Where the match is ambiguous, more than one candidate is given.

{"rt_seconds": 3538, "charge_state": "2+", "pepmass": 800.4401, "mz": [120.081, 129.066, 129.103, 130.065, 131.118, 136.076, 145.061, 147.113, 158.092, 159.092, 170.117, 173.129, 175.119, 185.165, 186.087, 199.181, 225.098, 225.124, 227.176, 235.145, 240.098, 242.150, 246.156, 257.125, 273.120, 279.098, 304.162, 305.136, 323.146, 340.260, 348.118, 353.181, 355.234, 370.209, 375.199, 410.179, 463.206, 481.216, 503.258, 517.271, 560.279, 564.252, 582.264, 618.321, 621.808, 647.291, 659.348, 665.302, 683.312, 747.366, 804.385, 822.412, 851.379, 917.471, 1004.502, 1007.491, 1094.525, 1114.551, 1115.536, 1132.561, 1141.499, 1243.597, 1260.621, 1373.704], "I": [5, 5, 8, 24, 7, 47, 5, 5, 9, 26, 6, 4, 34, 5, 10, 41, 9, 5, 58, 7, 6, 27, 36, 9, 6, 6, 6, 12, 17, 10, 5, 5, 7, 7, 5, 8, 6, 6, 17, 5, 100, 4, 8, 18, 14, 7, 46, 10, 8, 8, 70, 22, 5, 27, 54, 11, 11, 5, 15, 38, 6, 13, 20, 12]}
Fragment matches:
* 175.12 = y(1) +R
* 304.16 = y(2) +E
* 517.27 = y(4) +NV
* 618.32 = y(5) +T
* 747.37 = y(6) +E
* 804.39 = y(7) +G
* 917.47 = y(8) +I
* 1004.50 = y(9) +S
* 1132.56 = y(10) +Q
* 1260.62 = y(11) +Q
* 1373.70 = y(12) +L
* 227.18 = b(2) +LL
* 340.26 = b(3) +L
* 158.09 = y(1)-NH3
* 1114.55 = y(10)-H2O
* 1115.54 = y(10)-NH3
* 1243.60 = y(11)-NH3
* 621.81 = y(11)-H2O 2+
* 199.18 = a(2)
* 242.15 = int. LQ
* 257.13 = int. QQ
* 355.23 = int. LLQ
* 370.21 = int. LQQ
Candidate peptides:
1) LLLQQSIGETNVER	confident
Modified residues: none
Chemical formula: C68H118N20O24
Calculated monoisotopic mass: 1598.8628 Da
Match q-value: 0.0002
Protein: Zinc finger CCHC domain-containing protein 10 (ZCCHC10, Q8TBK6)

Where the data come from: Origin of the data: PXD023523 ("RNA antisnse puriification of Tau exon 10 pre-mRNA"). This one is from Homo sapiens. Recorded for this sample: strain: SH-SY5Y; material: cells; genotype: stably expressing Tau minigene; treatment: GAPDH mRNA probe pull-down (control); extract: RNA antisense purification after UV crosslinking. Proteins were digested with trypsin. The fragmentation method was HCD, and the measurements were made on Q Exactive HF.